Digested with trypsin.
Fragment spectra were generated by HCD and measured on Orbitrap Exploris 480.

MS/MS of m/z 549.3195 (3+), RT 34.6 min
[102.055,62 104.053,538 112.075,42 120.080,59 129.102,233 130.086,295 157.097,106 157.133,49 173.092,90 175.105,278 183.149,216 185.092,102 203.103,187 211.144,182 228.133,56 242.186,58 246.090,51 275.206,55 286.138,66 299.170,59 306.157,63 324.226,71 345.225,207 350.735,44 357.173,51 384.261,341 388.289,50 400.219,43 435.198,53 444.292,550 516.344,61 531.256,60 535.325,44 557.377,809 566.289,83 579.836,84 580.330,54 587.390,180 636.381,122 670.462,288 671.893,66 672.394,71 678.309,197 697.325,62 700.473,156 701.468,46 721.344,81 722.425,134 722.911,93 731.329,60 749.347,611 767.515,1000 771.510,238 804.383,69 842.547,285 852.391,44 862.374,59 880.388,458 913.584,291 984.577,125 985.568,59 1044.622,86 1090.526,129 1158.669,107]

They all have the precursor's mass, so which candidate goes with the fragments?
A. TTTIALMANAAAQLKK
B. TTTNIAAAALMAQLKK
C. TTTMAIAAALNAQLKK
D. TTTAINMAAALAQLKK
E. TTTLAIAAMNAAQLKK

D. Count of matched b and y ions: 9 for A, 8 for B, 8 for C, 17 for D and 10 for E.

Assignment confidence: probable, 90%
Identified fragments: 275.206 y(2), 388.289 y(3), 516.344 y(4), 587.390 y(5), 700.473 y(6), 350.735 y(6)(2+), 771.510 y(7), 842.547 y(8), 913.584 y(9), 1044.622 y(10), 1158.669 y(11), 579.836 y(11)(2+), 636.381 y(12)(2+), 671.893 y(13)(2+), 722.425 y(14)(2+), 203.103 b(2), 804.383 b(8), 129.102 y(1)-H2O, 130.086 y(1)-NH3, 185.092 b(2)-H2O, 286.138 b(3)-H2O, 357.173 b(4)-H2O, 175.105 a(2), 299.170 int AIN, 400.219 int TAIN, 104.053 imm(M), 672.394 y(13)(2+)+i
Probable second peptide in the scan: KFGDTEAMPLLVAVR, charge 3, m/z 549.64; its peaks: 345.225 y(3), 444.292 y(4), 557.377 y(5), 670.462 y(6), 678.309 b(6), 749.347 b(7), 767.515 y(7), 880.388 b(8), 1090.526 b(10)